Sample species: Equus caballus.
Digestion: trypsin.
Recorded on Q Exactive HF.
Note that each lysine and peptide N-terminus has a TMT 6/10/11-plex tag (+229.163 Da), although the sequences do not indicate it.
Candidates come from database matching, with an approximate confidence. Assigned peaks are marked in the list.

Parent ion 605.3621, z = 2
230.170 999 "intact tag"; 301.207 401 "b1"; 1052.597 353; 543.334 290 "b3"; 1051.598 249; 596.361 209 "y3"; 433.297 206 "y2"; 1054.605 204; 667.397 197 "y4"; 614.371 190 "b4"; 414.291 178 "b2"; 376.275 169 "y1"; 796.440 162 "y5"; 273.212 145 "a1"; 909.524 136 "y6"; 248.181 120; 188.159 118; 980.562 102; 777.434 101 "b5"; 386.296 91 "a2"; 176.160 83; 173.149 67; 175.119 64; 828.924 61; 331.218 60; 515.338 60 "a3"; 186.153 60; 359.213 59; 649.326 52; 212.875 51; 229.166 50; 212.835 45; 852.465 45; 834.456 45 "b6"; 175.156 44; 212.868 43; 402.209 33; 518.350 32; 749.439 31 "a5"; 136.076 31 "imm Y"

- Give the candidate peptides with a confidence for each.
  * AIEAYGK (confident)

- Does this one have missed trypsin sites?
  Missed cleavages: none.

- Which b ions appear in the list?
  b1, b2, b3, b4, b5 and b6.

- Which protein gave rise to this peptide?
  Sarcoglycan delta (SGCD, A0A9L0R0W5), residues 226 to 232.